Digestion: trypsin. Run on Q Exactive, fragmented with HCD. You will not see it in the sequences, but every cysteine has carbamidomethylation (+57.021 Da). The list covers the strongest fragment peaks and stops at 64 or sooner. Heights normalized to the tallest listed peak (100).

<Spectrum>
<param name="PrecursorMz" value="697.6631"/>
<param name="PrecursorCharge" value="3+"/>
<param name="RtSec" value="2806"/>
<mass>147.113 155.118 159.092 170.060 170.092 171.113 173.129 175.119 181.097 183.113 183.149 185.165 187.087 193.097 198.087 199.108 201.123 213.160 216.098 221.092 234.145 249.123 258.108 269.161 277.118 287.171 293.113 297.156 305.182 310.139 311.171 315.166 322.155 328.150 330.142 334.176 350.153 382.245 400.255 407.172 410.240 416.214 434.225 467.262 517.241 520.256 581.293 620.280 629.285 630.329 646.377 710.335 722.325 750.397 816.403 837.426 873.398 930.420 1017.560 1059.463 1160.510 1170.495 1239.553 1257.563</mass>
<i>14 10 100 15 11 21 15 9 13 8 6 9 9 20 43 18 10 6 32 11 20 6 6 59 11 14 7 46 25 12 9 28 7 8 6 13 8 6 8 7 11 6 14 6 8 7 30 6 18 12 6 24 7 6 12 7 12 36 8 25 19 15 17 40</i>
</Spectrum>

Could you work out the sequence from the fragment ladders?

Converting the precursor at m/z 697.6631 (3+) to neutral mass gives 2089.967 Da.

y-ion series, C-terminus onward, starting at 19.018 (water plus a proton):
y1 147.113: +128.095 = K
y2 234.145: +87.032 = S
y3 305.182: +71.037 = A
y4 434.225: +129.043 = E
y5 581.293: +147.068 = F
y6 710.335: +129.042 = E
y7 873.398: +163.063 = Y
y8 930.420: +57.022 = G
y9 1059.463: +129.043 = E
y10 1160.510: +101.047 = T
y11 1257.563: +97.053 = P
Remaining mass between the last y ion and MH+: 833.41 = a stretch that the mass alone does not identify

b series, read from the N-terminus, starting from a proton (1.007):
b(n) 216.098: +215.091 = a gap, perhaps N + T, or Q + S
b(n) 315.166: +99.068 = V

From b 315.166, y 1257.563 and the neutral mass: 519.25 = a stretch that the mass alone does not identify

From these steps alone: [215.091]V[519.25]PTEGYEFEASK.

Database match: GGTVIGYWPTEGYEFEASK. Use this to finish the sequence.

215.091 Da is GGT, whose residues add up to 215.091.
519.25 Da is IGYW, whose residues add up to 519.248.
Whole peptide: calculated 2089.963 Da, measured 2089.967.

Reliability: secure
Peak annotations:
147.113  y1 +K
234.145  y2 +S
305.182  y3 +A
434.225  y4 +E
581.293  y5 +F
710.335  y6 +E
873.398  y7 +Y
930.420  y8 +G
1059.463  y9 +E
1160.510  y10 +T
1257.563  y11 +P
629.285  y11^2+
722.325  y12^2+ +W
216.098  b3 +GGT
315.166  b4 +V
287.171  y3-18
416.214  y4-18
1239.553  y11-18
620.280  y11-18^2+
198.087  b3-18
297.156  b4-18
410.240  b5-18
467.262  b6-18
630.329  b7-18
816.403  b8-18
171.113  int IG
173.129  int TV-28
181.097  int PT-18
183.113  int TV-18
185.165  int VI-28
193.097  int GY-28
199.108  int PT
201.123  int TV
213.160  int VI
221.092  int GY
249.123  int EF-28
277.118  int EF
293.113  int YE
310.139  int PTE-18
322.155  int YW-28
328.150  int PTE
334.176  int IGY
350.153  int YW
407.172  int GYW
520.256  int IGYW
159.092  immonium W